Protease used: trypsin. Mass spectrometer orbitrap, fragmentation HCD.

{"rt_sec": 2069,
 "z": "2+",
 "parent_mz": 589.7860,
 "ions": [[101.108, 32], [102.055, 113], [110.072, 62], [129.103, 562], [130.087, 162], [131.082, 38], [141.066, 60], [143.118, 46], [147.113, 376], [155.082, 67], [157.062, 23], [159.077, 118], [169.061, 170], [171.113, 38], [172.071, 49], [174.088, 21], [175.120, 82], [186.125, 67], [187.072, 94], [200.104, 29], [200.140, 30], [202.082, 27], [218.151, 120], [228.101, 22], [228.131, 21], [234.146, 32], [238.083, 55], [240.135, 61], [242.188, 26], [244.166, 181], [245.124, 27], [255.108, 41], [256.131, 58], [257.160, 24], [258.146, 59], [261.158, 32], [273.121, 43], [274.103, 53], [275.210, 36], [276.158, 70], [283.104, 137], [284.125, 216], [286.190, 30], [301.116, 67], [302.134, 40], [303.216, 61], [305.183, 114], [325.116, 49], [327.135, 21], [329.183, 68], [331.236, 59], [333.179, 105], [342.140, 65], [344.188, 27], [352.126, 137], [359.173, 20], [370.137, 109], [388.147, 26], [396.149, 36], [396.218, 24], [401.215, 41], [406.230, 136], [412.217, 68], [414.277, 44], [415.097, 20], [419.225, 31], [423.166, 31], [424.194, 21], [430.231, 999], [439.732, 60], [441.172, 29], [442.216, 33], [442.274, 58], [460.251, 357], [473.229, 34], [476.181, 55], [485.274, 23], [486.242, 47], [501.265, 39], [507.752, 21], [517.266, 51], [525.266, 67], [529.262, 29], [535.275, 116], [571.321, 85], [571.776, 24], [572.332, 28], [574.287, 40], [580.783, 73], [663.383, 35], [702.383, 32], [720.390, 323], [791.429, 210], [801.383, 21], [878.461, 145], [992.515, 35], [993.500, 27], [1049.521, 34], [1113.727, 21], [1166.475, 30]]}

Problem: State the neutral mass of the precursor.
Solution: 1177.557 Da, the result of (m/z minus 1.00728) times 2.

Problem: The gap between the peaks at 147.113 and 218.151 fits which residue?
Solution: They sit 71.038 apart, and that matches alanine (A) (residue mass 71.037).

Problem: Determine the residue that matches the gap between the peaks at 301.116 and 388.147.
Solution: Gap: 87.031 | Match: serine (S) | Residue mass: 87.032

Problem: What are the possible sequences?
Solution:
  EGNSAGKETSAK	high, 99%

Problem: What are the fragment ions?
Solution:
101.108	immonium K
102.055	a1
129.103	y1-H2O
130.087	y1-NH3
147.113	y1
159.077	a2
169.061	b2-H2O
187.072	b2
200.140	y2-H2O
218.151	y2
257.160	AGK internal
273.121	a3
283.104	b3-H2O
301.116	b3
305.183	y3
370.137	b4-H2O
388.147	b4
396.218	y8 2+
406.230	y4
439.732	y9 2+
441.172	b5-H2O
517.266	y5-H2O
525.266	y11 2+
535.275	y5
580.783	prec-H2O 2+
702.383	y7-H2O
720.390	y7
791.429	y8
878.461	y9
1049.521	y11

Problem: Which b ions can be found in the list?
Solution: b2, b3 and b4.

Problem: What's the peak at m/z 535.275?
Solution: m/z 535.275 corresponds to y5, i.e. the last 5 residues (ETSAK), charge 1+.

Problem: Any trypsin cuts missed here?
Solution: Total missed: 1 (after K7).